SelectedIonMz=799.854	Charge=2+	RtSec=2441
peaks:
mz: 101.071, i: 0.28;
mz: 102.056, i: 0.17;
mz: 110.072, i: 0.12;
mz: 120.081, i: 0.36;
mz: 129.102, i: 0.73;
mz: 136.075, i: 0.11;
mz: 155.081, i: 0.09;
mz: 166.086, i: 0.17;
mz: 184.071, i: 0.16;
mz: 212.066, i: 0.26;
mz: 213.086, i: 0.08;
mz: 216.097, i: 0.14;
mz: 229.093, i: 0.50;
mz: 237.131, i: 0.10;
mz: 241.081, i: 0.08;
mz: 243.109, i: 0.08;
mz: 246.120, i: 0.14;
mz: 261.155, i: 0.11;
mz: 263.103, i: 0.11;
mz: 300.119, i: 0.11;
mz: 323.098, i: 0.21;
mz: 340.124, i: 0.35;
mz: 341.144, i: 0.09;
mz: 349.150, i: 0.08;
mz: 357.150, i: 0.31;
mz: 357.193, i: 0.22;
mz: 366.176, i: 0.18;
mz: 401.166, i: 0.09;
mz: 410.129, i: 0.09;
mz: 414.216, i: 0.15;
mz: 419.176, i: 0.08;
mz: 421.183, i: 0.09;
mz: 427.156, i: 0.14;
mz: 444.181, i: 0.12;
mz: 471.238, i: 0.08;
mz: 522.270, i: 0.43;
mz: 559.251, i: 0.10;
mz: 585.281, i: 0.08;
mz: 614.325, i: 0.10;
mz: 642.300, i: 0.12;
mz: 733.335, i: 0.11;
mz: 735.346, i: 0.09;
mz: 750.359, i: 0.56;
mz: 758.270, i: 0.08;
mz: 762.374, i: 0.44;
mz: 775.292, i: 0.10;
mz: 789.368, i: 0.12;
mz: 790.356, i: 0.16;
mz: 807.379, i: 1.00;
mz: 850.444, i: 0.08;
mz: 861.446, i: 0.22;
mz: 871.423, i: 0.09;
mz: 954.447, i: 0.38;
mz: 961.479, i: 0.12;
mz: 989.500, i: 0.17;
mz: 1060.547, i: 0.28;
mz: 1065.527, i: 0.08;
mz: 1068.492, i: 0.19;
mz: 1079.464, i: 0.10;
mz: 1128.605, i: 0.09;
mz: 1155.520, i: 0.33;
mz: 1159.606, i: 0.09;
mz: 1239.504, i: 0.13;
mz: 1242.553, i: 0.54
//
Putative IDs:
1. NNQSSNFGPMKGGNF (very high, 99%)
PTMs: none; Formula: C67H99N21O23S; Bonds covered: 9 of 14; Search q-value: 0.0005; Species: Mus musculus
Peak identities:
101.071,imm Q
120.081,imm F
155.081,internal-GP
166.086,y1
212.066,b2-17
216.097,internal-QS
229.093,b2
243.109,internal-NQ
263.103,y2-17
340.124,b3-17
349.150,internal-SNF
357.150,b3
357.193,internal-PMK
414.216,internal-GPMK
427.156,b4-17
444.181,b4
471.238,internal-PMKGG
522.270,y5
585.281,internal-PMKGGN
733.335,y7-17
750.359,y7
775.292,b7-17
790.356,y8-17
807.379,y8
954.447,y9
1068.492,y10
1155.520,y11
1242.553,y12

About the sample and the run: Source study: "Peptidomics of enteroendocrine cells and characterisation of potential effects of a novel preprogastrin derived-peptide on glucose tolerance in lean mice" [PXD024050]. organism=Mus musculus. The experiment did not involve protease digestion of the sample. Data acquired on Q Exactive.